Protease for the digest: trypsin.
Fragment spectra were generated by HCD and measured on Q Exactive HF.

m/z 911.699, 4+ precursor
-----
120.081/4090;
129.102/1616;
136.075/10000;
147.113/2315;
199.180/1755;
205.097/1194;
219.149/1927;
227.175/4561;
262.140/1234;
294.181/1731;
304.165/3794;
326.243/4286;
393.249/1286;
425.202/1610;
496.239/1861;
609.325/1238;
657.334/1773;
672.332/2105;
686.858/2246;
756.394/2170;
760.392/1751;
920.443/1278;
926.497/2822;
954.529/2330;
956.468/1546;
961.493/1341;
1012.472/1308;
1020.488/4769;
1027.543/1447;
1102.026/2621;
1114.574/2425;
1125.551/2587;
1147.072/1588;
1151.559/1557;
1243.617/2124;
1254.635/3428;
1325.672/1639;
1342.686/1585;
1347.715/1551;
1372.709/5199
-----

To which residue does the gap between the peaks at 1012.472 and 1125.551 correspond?
Subtraction gives 113.079, which matches the residue mass of leucine or isoleucine (L/I) (113.084).

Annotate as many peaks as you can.
m/z 147.113: y1
m/z 262.140: y2
m/z 425.202: y3
m/z 496.239: y4
m/z 609.325: y5
m/z 756.394: y6
m/z 926.497: y8
m/z 1027.543: y9
m/z 1114.574: y10
m/z 1243.617: y11
m/z 1342.686: y12
m/z 672.332: b6
m/z 1012.472: b9
m/z 1125.551: b10
m/z 920.443: b16++
m/z 1020.488: b18++
m/z 1102.026: b19++
m/z 1151.559: b20++
m/z 129.102: y1-H2O
m/z 1325.672: y12-NH3
m/z 120.081: Imm-F
m/z 136.075: Imm-Y

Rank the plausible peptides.
VTAERDPENLKWDEVGAEYVVESTGLFLAYDK, probability 99%

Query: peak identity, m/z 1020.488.
The peak at m/z 1020.488 is assigned to b18++, which represents the first 18 residues (VTAERDPENLKWDEVGAE), charge 2+.

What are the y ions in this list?
y1, y2, y3, y4, y5, y6, y8, y9, y10, y11 and y12.